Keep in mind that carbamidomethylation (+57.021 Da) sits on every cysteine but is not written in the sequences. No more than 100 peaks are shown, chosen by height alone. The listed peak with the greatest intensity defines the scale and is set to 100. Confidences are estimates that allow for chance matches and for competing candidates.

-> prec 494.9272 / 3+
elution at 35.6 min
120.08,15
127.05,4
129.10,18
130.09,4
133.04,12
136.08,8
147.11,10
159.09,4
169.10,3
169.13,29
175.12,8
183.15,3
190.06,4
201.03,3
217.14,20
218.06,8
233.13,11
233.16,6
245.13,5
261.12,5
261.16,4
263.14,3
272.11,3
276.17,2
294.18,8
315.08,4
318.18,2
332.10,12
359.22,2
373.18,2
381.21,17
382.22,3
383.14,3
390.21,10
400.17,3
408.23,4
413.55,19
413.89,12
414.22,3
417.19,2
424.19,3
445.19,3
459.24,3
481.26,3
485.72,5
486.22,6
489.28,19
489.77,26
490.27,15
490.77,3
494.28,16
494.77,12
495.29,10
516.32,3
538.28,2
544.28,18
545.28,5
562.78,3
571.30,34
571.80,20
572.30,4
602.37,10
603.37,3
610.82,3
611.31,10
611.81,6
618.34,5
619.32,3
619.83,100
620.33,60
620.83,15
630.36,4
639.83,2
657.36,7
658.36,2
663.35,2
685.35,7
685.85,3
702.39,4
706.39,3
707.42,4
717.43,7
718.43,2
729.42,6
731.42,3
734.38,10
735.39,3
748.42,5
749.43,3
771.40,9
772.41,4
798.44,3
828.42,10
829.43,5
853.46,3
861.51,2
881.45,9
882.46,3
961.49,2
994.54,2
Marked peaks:
175.12	y1
702.39	y5
408.23	y6²⁺
489.77	y7²⁺
571.30	y8²⁺
619.83	y9²⁺
413.55	y9³⁺
685.35	y10²⁺
245.13	b2
611.31	b9²⁺
538.28	y4-NH3
798.44	y6-NH3
961.49	y7-NH3
481.26	y7-NH3²⁺
562.78	y8-NH3²⁺
610.82	y9-H2O²⁺
217.14	a2
424.19	PYY internal
120.08	Imm-F
136.08	Imm-Y
413.89	y9³⁺ isotope
414.22	y9³⁺ 2nd isotope
490.27	y7²⁺ isotope
490.77	y7²⁺ 2nd isotope
571.80	y8²⁺ isotope
572.30	y8²⁺ 2nd isotope
611.81	b9²⁺ isotope
620.33	y9²⁺ isotope
620.83	y9²⁺ 2nd isotope
685.85	y10²⁺ isotope
Call: LMPYYLFHRSR
Certainty: 0.99
Formula: C70H103N19O15S | Calculated mass: 1481.7602 Da | Precursor error: -0.3 ppm | Bond coverage: 8 of 10 | Observed mass: 1481.760 Da

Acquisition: Experimental condition: run type: standard. The peptide ions were fragmented by HCD. The peptides are synthetic standards.